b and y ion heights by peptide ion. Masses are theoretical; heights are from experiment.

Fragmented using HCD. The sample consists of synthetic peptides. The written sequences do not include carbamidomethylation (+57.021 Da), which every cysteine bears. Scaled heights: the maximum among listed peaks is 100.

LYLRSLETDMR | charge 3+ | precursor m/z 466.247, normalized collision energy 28
175.119	4	y1
261.621	2	y4^2
277.155	8	b2
306.159	57	y2
421.186	4	y3
504.251	4	y8^2
522.234	10	y4
560.793	100	y9^2
642.324	85	y10^2
651.277	8	y5
746.456	4	b6
851.393	2	y7
875.499	3	b7

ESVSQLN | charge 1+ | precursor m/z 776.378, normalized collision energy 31
133.061	53	y1
217.082	41	b2
246.145	100	y2
316.150	64	b3
374.203	34	y3
403.182	44	b4
461.235	20	y4
531.241	47	b5
644.325	46	b6

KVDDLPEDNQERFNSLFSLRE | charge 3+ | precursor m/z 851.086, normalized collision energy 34
148.060	3	y1
228.171	8	b2
304.162	3	y2
326.177	4	y5^2
343.198	19	b3
417.246	2	y3
458.225	14	b4
504.278	4	y4
571.309	11	b5
634.841	8	y10^2
651.346	5	y5
699.362	2	y11^2
763.392	3	y12^2
764.430	3	y6
797.404	1	b7
820.413	51	y13^2
877.926	11	y14^2
912.431	2	b8
942.448	6	y15^2
965.505	4	y8
990.974	100	y16^2
1047.516	39	y17^2
1105.030	15	y18^2
1112.573	4	y9
1154.532	7	b10
1162.543	32	y19^2
1212.077	15	y20^2

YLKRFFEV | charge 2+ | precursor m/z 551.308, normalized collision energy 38
118.086	24	y1
277.155	3	b2
281.179	2	b4^2
469.777	6	y7^2
561.351	12	b4
697.367	20	y5
825.462	100	y6
855.488	8	b6
938.546	43	y7
984.530	14	b7

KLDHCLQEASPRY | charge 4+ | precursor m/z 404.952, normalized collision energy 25
182.081	3	y1
218.121	13	y3^2
247.640	1	b4^2
261.637	6	y4^2
299.153	2	b7^3
327.655	3	b5^2
338.182	4	y2
342.168	6	b8^3
357.213	1	b3
384.197	13	b6^2
394.857	9	b10^3
435.235	97	y3
448.226	53	b7^2
494.272	3	b4
512.748	100	b8^2
522.267	69	y4
548.266	39	b9^2
591.782	1	b10^2
593.304	9	y5
654.303	2	b5
722.347	2	y6
767.387	4	b6
895.445	1	b7

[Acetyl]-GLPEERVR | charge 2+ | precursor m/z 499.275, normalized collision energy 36
175.119	31	y1
213.123	5	b2
274.187	7	y2
280.169	39	y4^2
310.176	2	b3
393.217	100	y6^2
430.288	5	y3
449.759	7	y7^2
559.331	4	y4
688.374	6	y5
724.362	12	b6
785.426	33	y6
823.431	5	b7

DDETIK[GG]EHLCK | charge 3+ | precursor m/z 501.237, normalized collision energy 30
147.113	32	y1
231.061	62	b2
279.147	7	y4^2
307.143	33	y2
360.104	12	b3
420.228	21	y3
461.151	7	b4
464.737	49	y6^2
521.279	79	y7^2
557.286	22	y4
571.803	100	y8^2
636.324	51	y9^2
686.329	30	y5
693.838	14	y10^2
928.467	40	y6
1041.551	7	y7

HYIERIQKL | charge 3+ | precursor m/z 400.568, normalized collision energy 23
132.102	41	y1
260.197	11	y2
301.130	39	b2
329.224	7	y5^2
350.182	16	b5^2
388.255	2	y3
393.745	6	y6^2
406.724	14	b6^2
414.214	7	b3
450.287	37	y7^2
470.754	58	b7^2
501.340	2	y4
531.819	85	y8^2
534.801	100	b8^2
543.256	3	b4
786.483	13	y6
812.441	2	b6
899.567	1	y7
940.500	3	b7

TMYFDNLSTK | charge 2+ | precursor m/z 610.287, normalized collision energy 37
147.113	25	y1
233.095	100	b2
248.160	33	y2
335.193	91	y3
396.159	7	b3
448.277	33	y4
562.320	52	y5
677.346	64	y6
824.415	90	y7
987.478	85	y8
1118.519	2	y9

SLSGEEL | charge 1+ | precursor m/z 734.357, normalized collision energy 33
132.102	29	y1
201.123	100	b2
261.145	32	y2
288.155	25	b3
345.177	16	b4
474.219	32	b5
534.241	16	y5
603.262	16	b6

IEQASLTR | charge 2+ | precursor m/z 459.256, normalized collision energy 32
175.119	15	y1
238.645	2	y4^2
243.134	33	b2
276.167	15	y2
338.193	2	y6^2
371.193	6	b3
389.251	10	y3
476.283	33	y4
547.320	52	y5
675.378	100	y6
804.421	44	y7